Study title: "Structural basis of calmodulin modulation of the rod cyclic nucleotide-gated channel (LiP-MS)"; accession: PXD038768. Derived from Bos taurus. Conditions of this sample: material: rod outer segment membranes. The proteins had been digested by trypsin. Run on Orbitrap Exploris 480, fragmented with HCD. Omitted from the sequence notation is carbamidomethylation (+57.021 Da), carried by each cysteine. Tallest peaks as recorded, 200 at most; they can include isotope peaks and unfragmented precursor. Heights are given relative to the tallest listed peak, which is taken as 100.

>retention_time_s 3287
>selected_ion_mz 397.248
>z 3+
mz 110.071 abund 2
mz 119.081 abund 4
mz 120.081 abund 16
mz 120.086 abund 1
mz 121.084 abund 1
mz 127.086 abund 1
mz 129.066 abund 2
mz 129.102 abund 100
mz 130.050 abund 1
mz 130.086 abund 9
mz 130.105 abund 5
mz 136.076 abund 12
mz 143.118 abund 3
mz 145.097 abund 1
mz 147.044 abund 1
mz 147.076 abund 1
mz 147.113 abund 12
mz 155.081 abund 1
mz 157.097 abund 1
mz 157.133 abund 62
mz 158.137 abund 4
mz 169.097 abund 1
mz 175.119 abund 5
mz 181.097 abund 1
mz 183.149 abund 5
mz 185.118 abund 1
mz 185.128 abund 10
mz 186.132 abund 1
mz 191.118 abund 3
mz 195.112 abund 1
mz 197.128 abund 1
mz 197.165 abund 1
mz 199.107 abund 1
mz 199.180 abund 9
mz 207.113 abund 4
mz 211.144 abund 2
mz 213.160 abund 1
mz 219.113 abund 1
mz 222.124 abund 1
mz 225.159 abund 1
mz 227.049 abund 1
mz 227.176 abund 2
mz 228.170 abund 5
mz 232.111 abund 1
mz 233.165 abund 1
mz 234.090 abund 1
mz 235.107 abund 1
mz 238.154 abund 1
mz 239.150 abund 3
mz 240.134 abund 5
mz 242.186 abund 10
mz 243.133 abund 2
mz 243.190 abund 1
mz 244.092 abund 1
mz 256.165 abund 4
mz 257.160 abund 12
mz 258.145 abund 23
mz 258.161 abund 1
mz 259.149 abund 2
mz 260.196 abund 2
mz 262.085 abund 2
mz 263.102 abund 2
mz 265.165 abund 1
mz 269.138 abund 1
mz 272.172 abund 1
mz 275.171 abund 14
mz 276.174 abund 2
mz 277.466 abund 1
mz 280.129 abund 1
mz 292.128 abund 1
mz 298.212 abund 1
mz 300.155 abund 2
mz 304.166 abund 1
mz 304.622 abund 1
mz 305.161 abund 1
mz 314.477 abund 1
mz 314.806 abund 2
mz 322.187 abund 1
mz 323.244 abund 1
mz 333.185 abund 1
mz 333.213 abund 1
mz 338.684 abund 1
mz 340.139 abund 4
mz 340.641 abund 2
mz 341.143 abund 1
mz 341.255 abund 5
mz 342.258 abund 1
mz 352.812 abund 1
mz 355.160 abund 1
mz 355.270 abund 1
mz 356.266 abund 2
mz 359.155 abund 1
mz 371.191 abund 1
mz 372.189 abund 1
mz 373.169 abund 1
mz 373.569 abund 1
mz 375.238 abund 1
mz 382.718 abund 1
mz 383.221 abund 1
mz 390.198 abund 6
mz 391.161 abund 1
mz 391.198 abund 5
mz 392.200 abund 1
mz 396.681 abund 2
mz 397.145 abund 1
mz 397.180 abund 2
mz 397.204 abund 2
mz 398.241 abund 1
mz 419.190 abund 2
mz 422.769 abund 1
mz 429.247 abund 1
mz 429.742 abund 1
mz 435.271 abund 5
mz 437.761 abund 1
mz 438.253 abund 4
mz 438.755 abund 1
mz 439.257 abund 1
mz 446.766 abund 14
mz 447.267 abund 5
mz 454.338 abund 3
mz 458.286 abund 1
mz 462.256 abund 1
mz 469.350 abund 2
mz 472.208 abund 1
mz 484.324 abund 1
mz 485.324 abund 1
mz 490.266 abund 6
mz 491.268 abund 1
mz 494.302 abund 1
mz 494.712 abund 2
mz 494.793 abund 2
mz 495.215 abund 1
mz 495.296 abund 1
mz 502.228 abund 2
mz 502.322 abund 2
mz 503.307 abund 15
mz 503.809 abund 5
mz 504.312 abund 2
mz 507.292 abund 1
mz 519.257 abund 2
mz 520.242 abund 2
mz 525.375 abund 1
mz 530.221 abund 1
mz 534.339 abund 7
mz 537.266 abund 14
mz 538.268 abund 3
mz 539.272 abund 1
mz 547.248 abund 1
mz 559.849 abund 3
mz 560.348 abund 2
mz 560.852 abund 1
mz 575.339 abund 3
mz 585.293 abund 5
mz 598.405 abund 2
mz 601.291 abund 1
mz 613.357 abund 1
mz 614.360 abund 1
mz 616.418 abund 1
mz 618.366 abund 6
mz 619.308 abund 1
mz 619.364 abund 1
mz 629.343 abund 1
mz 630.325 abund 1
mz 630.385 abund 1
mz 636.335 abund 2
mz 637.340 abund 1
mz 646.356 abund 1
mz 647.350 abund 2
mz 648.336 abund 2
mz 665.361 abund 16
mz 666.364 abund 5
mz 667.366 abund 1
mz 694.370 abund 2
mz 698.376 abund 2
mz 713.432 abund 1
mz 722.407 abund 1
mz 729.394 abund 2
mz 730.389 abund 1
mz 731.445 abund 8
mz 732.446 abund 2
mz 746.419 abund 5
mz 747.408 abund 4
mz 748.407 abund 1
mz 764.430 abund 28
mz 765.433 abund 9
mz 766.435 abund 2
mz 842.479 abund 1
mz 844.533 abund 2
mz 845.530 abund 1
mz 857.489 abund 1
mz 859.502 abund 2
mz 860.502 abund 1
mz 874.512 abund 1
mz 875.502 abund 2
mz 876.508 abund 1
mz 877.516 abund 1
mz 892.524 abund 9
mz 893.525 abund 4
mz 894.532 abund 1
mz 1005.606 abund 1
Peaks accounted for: 147.113 y1 +K, 275.171 y2 +Q, 390.198 y3 +D, 537.266 y4 +F, 269.138 y4^2+, 665.361 y5 +K, 333.185 y5^2+, 764.430 y6 +V, 382.718 y6^2+, 892.524 y7 +K, 446.766 y7^2+, 1005.606 y8 +L, 503.307 y8^2+, 559.849 y9^2+ +L, 373.569 y9^3+, 185.128 b2 +AL, 298.212 b3 +L, 525.375 b5 +KV, 458.286 b8^2+ +KFD, 129.102 y1-H2O, 130.086 y1-NH3, 257.160 y2-H2O, 258.145 y2-NH3, 372.189 y3-H2O, 373.169 y3-NH3, 519.257 y4-H2O, 520.242 y4-NH3, 647.350 y5-H2O, 648.336 y5-NH3, 746.419 y6-H2O, 747.408 y6-NH3, 874.512 y7-H2O, 875.502 y7-NH3, 437.761 y7-H2O^2+, 438.253 y7-NH3^2+, 494.302 y8-H2O^2+, 494.793 y8-NH3^2+, 157.133 a2, 199.180 internal-LL-CO, 227.176 internal-LL, 228.170 internal-KV, 235.107 internal-FD-CO, 242.186 internal-LK, 244.092 internal-DQ, 263.102 internal-FD, 341.255 internal-LKV, 355.270 internal-LLK, 356.266 internal-KVK, 375.238 internal-VKF, 391.161 internal-FDQ, 391.198 internal-KFD, 454.338 internal-LLKV, 469.350 internal-LKVK, 490.266 internal-VKFD, 120.081 imm(F), 121.084 imm(F) isotope, 130.105 y1-H2O isotope, 158.137 a2 isotope, 186.132 b2 isotope, 243.190 internal-LK isotope, 258.161 y2-H2O isotope, 259.149 y2-NH3 isotope, 276.174 y2 isotope, 342.258 internal-LKV isotope, 383.221 y6^2+ isotope, 392.200 internal-KFD isotope, 438.755 y7-NH3^2+ isotope, 439.257 y7-NH3^2+ 2nd isotope, 447.267 y7^2+ isotope, 491.268 internal-VKFD isotope, 495.296 y8-NH3^2+ isotope, 503.809 y8^2+ isotope, 504.312 y8^2+ 2nd isotope, 538.268 y4 isotope, 539.272 y4 2nd isotope, 560.348 y9^2+ isotope, 560.852 y9^2+ 2nd isotope, 666.364 y5 isotope, 667.366 y5 2nd isotope, 748.407 y6-NH3 isotope, 765.433 y6 isotope, 766.435 y6 2nd isotope, 876.508 y7-NH3 isotope, 893.525 y7 isotope, 894.532 y7 2nd isotope
Assignment: ALLKVKFDQK (very high)
Modifications: none
Chemical formula: C56H96N14O14
Monoisotopic mass: 1188.7230 Da
Share of listed intensity explained: 73%
Backbone bonds with an ion: 9 of 9
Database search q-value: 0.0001
Protein match: Peripherin-2 (PRPH2, P17810)
Residues: 2-11
Taxon: Bos taurus
Measured neutral mass: 1188.722 Da